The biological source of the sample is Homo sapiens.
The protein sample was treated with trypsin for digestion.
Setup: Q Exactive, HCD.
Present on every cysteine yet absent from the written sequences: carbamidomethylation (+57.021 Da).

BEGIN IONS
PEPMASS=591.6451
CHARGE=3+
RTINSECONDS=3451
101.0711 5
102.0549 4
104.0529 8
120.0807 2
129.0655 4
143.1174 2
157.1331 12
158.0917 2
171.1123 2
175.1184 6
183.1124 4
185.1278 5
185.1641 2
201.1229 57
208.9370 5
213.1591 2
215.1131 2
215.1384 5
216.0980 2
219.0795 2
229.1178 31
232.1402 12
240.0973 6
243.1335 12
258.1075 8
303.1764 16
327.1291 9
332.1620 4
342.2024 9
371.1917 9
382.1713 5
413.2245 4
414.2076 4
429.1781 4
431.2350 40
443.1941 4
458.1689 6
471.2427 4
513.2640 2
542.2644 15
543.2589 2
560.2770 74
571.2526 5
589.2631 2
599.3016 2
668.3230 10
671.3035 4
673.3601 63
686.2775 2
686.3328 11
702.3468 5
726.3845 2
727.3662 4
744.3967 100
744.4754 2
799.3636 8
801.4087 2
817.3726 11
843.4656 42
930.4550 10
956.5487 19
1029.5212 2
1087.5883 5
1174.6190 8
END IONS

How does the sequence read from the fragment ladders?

Precursor: m/z 591.6451; charge: 3+; neutral mass: 1771.913 Da.

y series, C-terminal residue first, counted from water plus a proton (19.018):
y1 175.1184: +156.1006 = R
y2 232.1402: +57.0218 = G
y3 303.1764: +71.0362 = A
y4 431.2350: +128.0586 = Q
y5 560.2770: +129.0420 = E
y6 673.3601: +113.0831 = L/I
y7 744.3967: +71.0366 = A
y8 843.4656: +99.0689 = V
y9 956.5487: +113.0831 = L/I
y10 1087.5883: +131.0396 = M
y11 1174.6190: +87.0307 = S
Mass difference, last y ion to MH+: 598.30 = a gap of unknown composition

With a proton (1.007) as the starting point, the b ladder from the N-terminus reads:
b2 229.1178: +228.1105 = perhaps D + L/I, or E + V, or M + P (order unknown)
b3 342.2024: +113.0846 = L/I
b4 471.2427: +129.0403 = E
b5 599.3016: +128.0589 = Q
b6 686.3328: +87.0312 = S
b7 817.3726: +131.0398 = M
b8 930.4550: +113.0824 = L/I
b9 1029.5212: +99.0662 = V

That gives [228.1105 Da]LEQSMLVALEQAGR; these steps do not settle the rest. I and L are not distinguished.

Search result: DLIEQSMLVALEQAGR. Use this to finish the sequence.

- DL: calculated 228.111, observed 228.1105
Calculated mass 1771.914 Da; observed 1771.913 Da.

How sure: 0.99
Peak labels:
101.0711 → Q immonium
102.0549 → E immonium
104.0529 → M immonium
129.0655 → int AG
143.1174 → int VA-CO
157.1331 → int AL-CO
158.0917 → y1-NH3
171.1123 → int VA
175.1184 → y1
185.1278 → int AL
185.1641 → int LV-CO
201.1229 → a2
213.1591 → int LV
215.1131 → y2-NH3
215.1384 → int IE-CO
216.0980 → int QS
219.0795 → int SM
229.1178 → b2
232.1402 → y2
240.0973 → int EQ-H2O
243.1335 → int IE
258.1075 → int EQ
303.1764 → y3
332.1620 → int SML
342.2024 → b3
371.1917 → int IEQ
413.2245 → y4-H2O
414.2076 → y4-NH3
431.2350 → y4
471.2427 → b4
542.2644 → y5-H2O
560.2770 → y5
599.3016 → b5
668.3230 → b6-H2O
673.3601 → y6
686.3328 → b6
726.3845 → y7-H2O
727.3662 → y7-NH3
744.3967 → y7
799.3636 → b7-H2O
817.3726 → b7
843.4656 → y8
930.4550 → b8
956.5487 → y9
1029.5212 → b9
1087.5883 → y10
1174.6190 → y11